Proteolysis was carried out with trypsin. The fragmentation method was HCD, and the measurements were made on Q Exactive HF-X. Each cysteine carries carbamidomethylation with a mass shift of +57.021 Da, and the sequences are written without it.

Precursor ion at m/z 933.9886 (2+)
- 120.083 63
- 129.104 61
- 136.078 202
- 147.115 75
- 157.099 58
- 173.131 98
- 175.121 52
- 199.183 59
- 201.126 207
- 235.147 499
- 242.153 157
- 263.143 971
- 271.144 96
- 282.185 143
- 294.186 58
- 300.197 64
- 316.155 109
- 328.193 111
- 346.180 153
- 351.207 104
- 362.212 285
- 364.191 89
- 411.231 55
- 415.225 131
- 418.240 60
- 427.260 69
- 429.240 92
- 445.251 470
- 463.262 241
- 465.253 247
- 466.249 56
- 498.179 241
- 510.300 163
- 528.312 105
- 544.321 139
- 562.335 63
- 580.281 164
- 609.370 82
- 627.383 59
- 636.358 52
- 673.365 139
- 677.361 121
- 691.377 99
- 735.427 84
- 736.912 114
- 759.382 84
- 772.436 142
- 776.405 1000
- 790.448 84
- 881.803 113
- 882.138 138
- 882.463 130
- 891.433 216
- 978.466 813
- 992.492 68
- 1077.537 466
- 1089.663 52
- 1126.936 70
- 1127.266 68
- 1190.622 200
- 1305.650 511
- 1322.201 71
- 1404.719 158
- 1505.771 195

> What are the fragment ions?
147.115 [y1] | 294.186 [y2] | 351.207 [y3] | 465.253 [y4] | 580.281 [y5] | 776.405 [y7] | 891.433 [y8] | 978.466 [y9] | 1077.537 [y10] | 1190.622 [y11] | 1305.650 [y12] | 1404.719 [y13] | 1505.771 [y14] | 263.143 [b2] | 362.212 [b3] | 463.262 [b4] | 562.335 [b5] | 677.361 [b6] | 790.448 [b7] | 129.104 [y1-H2O] | 759.382 [y7-NH3] | 445.251 [b4-H2O] | 544.321 [b5-H2O] | 772.436 [b7-H2O] | 235.147 [a2] | 173.131 [int(VT-CO)] | 201.126 [int(VT)] | 282.185 [int(VTV-H2O)] | 300.197 [int(VTV)] | 316.155 [int(TVD)] | 328.193 [int(VDL)] | 346.180 [int(YVT-H2O)] | 364.191 [int(YVT)] | 415.225 [int(VTVD)] | 427.260 [int(VDLV)] | 429.240 [int(TVDL)] | 120.083 [Imm-F] | 136.078 [Imm-Y]

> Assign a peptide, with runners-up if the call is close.
VYVTVDLVSDPVDNGFK (99%)

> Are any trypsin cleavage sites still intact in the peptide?
The peptide contains none.

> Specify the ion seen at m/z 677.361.
It is b6 at m/z 677.361: the first 6 residues (VYVTVD), charge 1+.

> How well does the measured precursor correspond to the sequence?
We calculate m/z 933.9778, so the error is +11.5 ppm.

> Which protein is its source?
Organic hydroperoxide resistance protein (MX635_09765, A0AAW8RC48, Carnobacterium divergens), residues 79 to 95; it is shared, with other genes numbering 1.